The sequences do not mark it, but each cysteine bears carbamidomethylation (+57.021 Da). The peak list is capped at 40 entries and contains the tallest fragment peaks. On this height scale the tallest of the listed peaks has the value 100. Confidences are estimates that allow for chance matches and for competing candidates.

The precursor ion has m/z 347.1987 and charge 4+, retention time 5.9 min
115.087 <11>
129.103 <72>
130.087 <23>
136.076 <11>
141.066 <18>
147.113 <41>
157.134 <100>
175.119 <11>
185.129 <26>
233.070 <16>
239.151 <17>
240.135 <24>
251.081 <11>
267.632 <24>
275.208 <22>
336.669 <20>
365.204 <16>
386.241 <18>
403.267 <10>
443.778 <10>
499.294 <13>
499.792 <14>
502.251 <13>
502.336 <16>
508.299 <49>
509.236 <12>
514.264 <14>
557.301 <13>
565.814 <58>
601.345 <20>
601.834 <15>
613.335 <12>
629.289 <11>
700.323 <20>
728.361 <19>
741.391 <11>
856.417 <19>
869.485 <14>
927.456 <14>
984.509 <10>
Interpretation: ALADEREVVQKK
Confidence: 0.99
Modified residues: none
Formula: C59H104N18O20
Calculated mass: 1384.7674 Da
Backbone bonds with an ion: 8 of 11
From protein: Spectrin beta chain, erythrocytic (SPTB, P11277)
Location: 47-58
Organism: Homo sapiens
Measured neutral mass: 1384.766 Da
Peak annotations: 157.134: a2, 129.103: y1-H2O, 565.814: y9^2, 508.299: y8^2, 147.113: y1, 185.129: b2, 130.087: y1-NH3, 275.208: y2, 386.241: y3-NH3, 502.336: y4, 514.264: EREV internal, 499.792: y8-H2O^2 isotope, 499.294: y8-H2O^2, 557.301: y9-NH3^2, 403.267: y3, 443.778: y7^2

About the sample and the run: Organism: Homo sapiens. Proteolysis was carried out with trypsin. Fragmentation type: HCD.